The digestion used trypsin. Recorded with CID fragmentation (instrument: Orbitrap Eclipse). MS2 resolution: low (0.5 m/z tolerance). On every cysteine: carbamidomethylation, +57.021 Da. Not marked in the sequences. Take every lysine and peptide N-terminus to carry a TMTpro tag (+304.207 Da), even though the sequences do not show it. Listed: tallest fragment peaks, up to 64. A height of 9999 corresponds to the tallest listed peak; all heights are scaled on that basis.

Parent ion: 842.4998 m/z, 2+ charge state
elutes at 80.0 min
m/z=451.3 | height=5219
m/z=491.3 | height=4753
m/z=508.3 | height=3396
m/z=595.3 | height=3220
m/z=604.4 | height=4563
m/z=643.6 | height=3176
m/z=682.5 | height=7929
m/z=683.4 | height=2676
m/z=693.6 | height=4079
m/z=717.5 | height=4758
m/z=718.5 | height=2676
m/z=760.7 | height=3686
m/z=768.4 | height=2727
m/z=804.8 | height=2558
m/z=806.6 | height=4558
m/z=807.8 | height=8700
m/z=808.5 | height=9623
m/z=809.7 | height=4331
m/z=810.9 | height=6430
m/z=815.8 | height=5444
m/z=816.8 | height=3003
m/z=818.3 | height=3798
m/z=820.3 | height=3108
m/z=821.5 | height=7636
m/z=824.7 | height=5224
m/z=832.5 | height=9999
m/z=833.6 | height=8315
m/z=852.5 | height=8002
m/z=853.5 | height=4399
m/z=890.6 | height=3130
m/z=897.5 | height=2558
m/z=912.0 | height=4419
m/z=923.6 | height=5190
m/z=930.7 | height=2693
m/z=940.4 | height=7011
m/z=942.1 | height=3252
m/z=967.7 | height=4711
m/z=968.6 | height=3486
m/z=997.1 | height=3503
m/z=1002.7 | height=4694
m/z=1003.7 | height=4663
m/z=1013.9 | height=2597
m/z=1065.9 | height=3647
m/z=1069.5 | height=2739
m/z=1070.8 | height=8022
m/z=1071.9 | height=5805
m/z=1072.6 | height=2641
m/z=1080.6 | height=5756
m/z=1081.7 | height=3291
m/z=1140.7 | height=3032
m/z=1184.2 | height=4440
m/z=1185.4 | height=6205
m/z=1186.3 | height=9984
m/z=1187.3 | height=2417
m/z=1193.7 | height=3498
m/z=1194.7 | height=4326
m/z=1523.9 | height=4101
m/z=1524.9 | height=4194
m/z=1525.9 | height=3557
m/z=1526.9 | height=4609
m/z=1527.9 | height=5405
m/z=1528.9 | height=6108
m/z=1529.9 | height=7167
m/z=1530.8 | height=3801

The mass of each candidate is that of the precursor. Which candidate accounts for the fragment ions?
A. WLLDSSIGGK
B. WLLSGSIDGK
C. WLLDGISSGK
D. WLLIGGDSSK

Result: C, WLLDGISSGK. How many b and y ions match? 10 for A, 9 for B, 13 for C and 7 for D.

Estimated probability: 99%
Peak assignments:
y1	451.3
y2	508.3
y3	595.3
y4	682.5
y6	852.5
y7	967.7
y8	1080.6
y9	1193.7
b1	491.3
b2	604.4
b3	717.5
b4	832.5
b6	1002.7
y4 iso1	683.4
b3 iso1	718.5
y6 iso1	853.5
y7 iso1	968.6
y8 iso1	1081.7